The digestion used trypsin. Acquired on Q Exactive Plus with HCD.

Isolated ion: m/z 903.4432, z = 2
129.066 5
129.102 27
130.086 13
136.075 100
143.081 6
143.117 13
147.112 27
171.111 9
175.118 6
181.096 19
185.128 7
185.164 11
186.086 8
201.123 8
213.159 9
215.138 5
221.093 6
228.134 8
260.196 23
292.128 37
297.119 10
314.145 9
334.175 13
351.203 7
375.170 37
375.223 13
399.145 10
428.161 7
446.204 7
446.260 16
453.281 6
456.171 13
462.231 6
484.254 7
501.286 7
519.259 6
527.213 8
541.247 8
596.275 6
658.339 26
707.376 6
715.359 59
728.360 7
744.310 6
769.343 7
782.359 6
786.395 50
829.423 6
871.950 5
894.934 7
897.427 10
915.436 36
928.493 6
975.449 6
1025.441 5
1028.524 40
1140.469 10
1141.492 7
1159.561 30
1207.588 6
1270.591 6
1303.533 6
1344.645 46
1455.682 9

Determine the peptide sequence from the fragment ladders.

Converting the precursor at m/z 903.4432 (2+) to neutral mass gives 1804.872 Da.

y series (read from the C-terminus; start 19.018, water plus a proton):
y1 147.112: +128.094 = K
y2 260.196: +113.084 = L/I
y3 375.223: +115.027 = D
y4 446.260: +71.037 = A
y6 658.339: +212.079 = tentatively D + P, order unknown
y7 715.359: +57.020 = G
y8 786.395: +71.036 = A
y9 915.436: +129.041 = E
y10 1028.524: +113.088 = L/I
y11 1159.561: +131.037 = M
y13 1344.645: +185.084 = tentatively A + N, or G + Q, order unknown
What is left from the last y ion to MH+: 461.23 = unidentified residues

b-ion ladder, read starting at the N-terminus, from a single proton (1.007):
b2 171.111: +170.104 = tentatively A + V, or G + L/I, order unknown
b3 334.175: +163.064 = Y
b4 462.231: +128.056 = Q
b5 519.259: +57.028 = G

Across the two ladders, b 519.259 to the complement of y 1159.561: 128.07 = Q

These steps get as far as <170.104>YQGQMLEAG<212.079>ADLK, leaving the gaps open. Each L may be isoleucine.

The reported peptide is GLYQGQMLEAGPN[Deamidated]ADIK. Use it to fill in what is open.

GL weighs 170.106, for the gap of 170.104.
PN[Deamidated] weighs 212.080, for the gap of 212.079.
Whole peptide: calculated 1804.867 Da, measured 1804.872.

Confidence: 98%
Explained peaks:
y1+ 147.112
y2+ 260.196
y3+ 375.223
y4+ 446.260
y6+ 658.339
y7+ 715.359
y8+ 786.395
y9+ 915.436
y10+ 1028.524
y11+ 1159.561
y13+ 1344.645
b2+ 171.111
b3+ 334.175
b4+ 462.231
b5+ 519.259
y1-H2O+ 129.102
y1-NH3+ 130.086
y9-H2O+ 897.427
y12-NH3+ 1270.591
y14-NH3+ 1455.682
a2+ 143.117
AG internal 129.066
QG internal 186.086
YQ internal 292.128
QGQ internal 314.145
immonium Y 136.075